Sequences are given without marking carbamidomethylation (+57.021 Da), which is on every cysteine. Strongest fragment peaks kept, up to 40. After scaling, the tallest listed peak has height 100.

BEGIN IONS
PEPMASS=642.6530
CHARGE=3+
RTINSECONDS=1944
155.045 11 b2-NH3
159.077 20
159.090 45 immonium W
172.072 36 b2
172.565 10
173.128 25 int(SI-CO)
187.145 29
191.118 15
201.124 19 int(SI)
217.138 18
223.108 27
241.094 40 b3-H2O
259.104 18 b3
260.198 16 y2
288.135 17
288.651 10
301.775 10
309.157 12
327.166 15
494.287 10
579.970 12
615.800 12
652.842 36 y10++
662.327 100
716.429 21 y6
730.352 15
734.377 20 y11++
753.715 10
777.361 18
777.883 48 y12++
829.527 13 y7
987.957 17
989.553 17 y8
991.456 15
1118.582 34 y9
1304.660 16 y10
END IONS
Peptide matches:
1. GNSISYWECLDKVNIK (0.99)
Mods: only the fixed ones | Chemical formula: C85H132N22O27S | Theoretical neutral mass: 1924.9353 Da | Precursor mass error: +1.0 ppm | Explained intensity: 51% | Backbone bonds with an ion: 10 of 15 | Observed mass: 1924.937 Da | Order taken from the database: G1-N2, D11-N14, I15-K16

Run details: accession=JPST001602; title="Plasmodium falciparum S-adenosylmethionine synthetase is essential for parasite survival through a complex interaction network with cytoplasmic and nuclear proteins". Conditions of this sample: organism: Plasmodium falciparum; strain: NF54; extract: streptavidin pull-down of biotinylated proteins; method: nanoLC-MS/MS Orbitrap Exploris 480 DDA positive mode. Proteolysis was carried out with trypsin. MS2 fragmentation method: HCD.